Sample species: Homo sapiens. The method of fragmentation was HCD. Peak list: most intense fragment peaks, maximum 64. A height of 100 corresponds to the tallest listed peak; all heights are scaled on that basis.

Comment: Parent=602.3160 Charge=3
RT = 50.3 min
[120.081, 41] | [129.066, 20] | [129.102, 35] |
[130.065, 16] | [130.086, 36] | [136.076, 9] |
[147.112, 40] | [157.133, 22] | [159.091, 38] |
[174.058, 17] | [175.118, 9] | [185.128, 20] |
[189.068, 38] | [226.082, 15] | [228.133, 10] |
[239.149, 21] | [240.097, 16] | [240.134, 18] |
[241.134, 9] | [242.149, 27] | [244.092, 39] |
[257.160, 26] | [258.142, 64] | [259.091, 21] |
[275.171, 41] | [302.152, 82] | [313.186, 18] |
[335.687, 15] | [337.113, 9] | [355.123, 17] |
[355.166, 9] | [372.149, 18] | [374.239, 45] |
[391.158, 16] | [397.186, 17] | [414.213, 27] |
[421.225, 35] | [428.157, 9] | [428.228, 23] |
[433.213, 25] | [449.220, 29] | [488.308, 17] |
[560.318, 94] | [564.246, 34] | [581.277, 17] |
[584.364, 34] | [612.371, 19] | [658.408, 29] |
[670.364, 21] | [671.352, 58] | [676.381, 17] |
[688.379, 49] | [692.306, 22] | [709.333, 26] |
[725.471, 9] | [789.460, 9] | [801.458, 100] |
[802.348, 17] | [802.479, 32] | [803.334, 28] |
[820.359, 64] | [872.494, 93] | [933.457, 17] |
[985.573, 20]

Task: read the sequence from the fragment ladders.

The 3+ precursor at m/z 602.3160 corresponds to a neutral mass of 1803.926 Da.

y series, read from the C-terminus, beginning at water plus a proton (19.018):
y1 147.112: +128.094 = K
y2 275.171: +128.059 = Q
y3 374.239: +99.068 = V
y4 560.318: +186.079 = W
y5 688.379: +128.061 = Q
y6 801.458: +113.079 = L/I
y7 872.494: +71.036 = A
y8 985.573: +113.079 = L/I
MH+ exceeds the last y ion by 819.36, corresponding to residues not identified by this step

Reading the b ions from the N-terminus, with a proton (1.007) as the start:
b2 189.068: +188.061 = possibly G + M, or S + T (order not shown)
b3 302.152: +113.084 = L/I
b4 449.220: +147.068 = F
b5 564.246: +115.026 = D
b6 692.306: +128.060 = Q
b7 820.359: +128.053 = Q
b8 933.457: +113.098 = L/I

Sequence with mass gaps: <188.061>LFDQQLALQWVQK. Read L as L or I.

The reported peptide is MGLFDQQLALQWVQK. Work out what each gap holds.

MG weighs 188.062, for the gap of 188.061.
Calculated mass 1803.934 Da; observed 1803.926 Da.

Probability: 0.99
What each peak is:
Imm-F 120.081
y1-H2O 129.102
y1-NH3 130.086
y1 147.112
int LA-CO 157.133
Imm-W 159.091
int LA 185.128
b2 189.068
int VQ 228.133
int QL 242.149
int DQ 244.092
y2-H2O 257.160
y2-NH3 258.142
y2 275.171
b3 302.152
int QLA 313.186
int DQQ 372.149
y3 374.239
int FDQ 391.158
int QWV 414.213
a4 421.225
int LQW 428.228
b4 449.220
y4 560.318
b5 564.246
y5-NH3 671.352
y5 688.379
b6 692.306
y6 801.458
b7-H2O 802.348
b7-NH3 803.334
b7 820.359
y7 872.494
b8 933.457
y8 985.573